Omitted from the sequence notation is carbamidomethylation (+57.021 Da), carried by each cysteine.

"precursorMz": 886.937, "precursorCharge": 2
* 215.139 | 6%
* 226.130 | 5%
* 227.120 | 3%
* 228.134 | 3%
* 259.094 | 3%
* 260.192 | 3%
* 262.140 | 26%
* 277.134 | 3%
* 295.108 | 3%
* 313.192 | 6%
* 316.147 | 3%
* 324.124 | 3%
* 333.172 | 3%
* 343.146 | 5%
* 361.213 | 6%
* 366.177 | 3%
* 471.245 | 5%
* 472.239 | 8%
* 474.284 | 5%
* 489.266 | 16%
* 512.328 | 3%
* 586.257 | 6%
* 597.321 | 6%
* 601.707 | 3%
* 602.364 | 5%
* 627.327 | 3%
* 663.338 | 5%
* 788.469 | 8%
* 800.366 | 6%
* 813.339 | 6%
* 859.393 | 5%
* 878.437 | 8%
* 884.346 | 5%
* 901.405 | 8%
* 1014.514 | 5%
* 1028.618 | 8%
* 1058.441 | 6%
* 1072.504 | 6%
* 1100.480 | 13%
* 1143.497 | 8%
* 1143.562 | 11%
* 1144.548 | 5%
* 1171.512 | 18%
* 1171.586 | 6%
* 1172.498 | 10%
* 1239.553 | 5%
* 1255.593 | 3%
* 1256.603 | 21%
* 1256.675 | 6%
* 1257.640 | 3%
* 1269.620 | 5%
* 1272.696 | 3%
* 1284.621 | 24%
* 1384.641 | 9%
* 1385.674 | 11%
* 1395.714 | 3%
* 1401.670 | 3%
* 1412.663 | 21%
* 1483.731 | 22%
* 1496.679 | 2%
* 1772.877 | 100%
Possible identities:
  LEEEEDRAQALQVDK (99%)
Elemental formula: C73H121N21O30
Calculated monoisotopic mass: 1771.8588 Da
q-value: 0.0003
Marked peaks:
215.14  a2
262.14  y2
361.21  y3
472.24  y4-NH3
489.27  y4
586.26  b10^2+
878.44  precursor-NH3^2+
901.41  b7
1100.48  b9
1171.51  b10
1256.60  a11
1284.62  b11
1401.67  y12
1412.66  b12

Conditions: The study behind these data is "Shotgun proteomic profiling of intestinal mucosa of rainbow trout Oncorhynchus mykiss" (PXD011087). Source species: Oncorhynchus mykiss. Posterior intestinal mucosa scraped, pooled from 3 fish, lysed in urea/thiourea/CHAPS buffer, FASP digestion with trypsin/Lys-C, iRT peptides spiked; microflow C18 LC on TripleTOF 5600+, information-dependent acquisition (Top-40) for library, SWATH for quantification. Sample conditions: material: posterior intestinal mucosa; treatment: Yersinia ruckeri biotype 2 (A7959-11) bath exposure; time: 3 days post exposure; extract: FASP tryptic digest. Peptides were produced with trypsin as the protease. Note that the instrument was TripleTOF 5600.